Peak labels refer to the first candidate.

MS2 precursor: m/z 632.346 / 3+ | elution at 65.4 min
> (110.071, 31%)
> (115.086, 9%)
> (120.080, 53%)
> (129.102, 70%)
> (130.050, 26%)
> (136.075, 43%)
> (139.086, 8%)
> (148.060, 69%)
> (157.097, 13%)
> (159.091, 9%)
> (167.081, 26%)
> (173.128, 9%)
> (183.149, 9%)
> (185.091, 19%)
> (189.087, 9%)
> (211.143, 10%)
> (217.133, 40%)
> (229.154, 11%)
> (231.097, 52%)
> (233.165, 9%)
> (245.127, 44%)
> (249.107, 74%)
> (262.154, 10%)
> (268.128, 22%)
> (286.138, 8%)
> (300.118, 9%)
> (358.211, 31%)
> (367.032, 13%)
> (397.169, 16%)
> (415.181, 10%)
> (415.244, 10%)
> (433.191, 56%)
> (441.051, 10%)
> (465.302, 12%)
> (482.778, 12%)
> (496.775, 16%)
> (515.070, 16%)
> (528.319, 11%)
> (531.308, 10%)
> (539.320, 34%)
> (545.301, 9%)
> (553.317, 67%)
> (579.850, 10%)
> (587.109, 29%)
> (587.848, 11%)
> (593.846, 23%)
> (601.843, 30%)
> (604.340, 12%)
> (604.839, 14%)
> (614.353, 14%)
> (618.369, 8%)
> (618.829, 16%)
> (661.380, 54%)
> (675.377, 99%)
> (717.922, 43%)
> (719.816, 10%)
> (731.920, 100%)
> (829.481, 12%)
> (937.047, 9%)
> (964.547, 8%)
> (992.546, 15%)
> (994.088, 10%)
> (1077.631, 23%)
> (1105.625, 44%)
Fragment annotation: 148.060 -> y1 | 249.107 -> y2 | 433.191 -> y4 | 829.481 -> b6 | 415.244 -> b6^2 | 992.546 -> b7 | 496.775 -> b7^2 | 1105.625 -> b8 | 553.317 -> b8^2 | 601.843 -> b9^2 | 675.377 -> b10^2 | 731.920 -> b11^2 | 130.050 -> y1-18 | 231.097 -> y2-18 | 415.181 -> y4-18 | 233.165 -> a2 | 964.547 -> a7 | 1077.631 -> a8 | 157.097 -> int(PS-28) | 167.081 -> int(PS-18) | 183.149 -> int(LP-28) | 185.091 -> int(PS) | 189.087 -> int(ST) | 211.143 -> int(LP) | 217.133 -> int(PF-28) | 245.127 -> int(PF) | 268.128 -> int(PST-18) | 286.138 -> int(PST) | 358.211 -> int(LPF) | 110.071 -> imm. H | 120.080 -> imm. F | 136.075 -> imm. Y
Plausible peptides:
#1 LFRKFHYLPFLPSTE: very strong, 99%
Modifications: none; Monoisotopic mass: 1894.0141 Da; Bond coverage: 8 of 14; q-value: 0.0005; Protein: HLA class II histocompatibility antigen, DR alpha chain (HLA-DRA, P01903); Protein positions: 169-183; Measured neutral mass: 1894.016 Da

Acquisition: The sample was sourced from Homo sapiens. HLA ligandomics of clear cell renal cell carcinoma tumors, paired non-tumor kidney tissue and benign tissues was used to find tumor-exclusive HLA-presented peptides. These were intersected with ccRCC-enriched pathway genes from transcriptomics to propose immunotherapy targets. Conditions of this sample: material: tumor tissue; clinical group: clear cell renal cell carcinoma; extract: HLA class II peptides (Tü39 and L243 immunoprecipitation). The workflow contained no protease digestion step. Peptides were fragmented with HCD and the spectra were recorded on LTQ Orbitrap.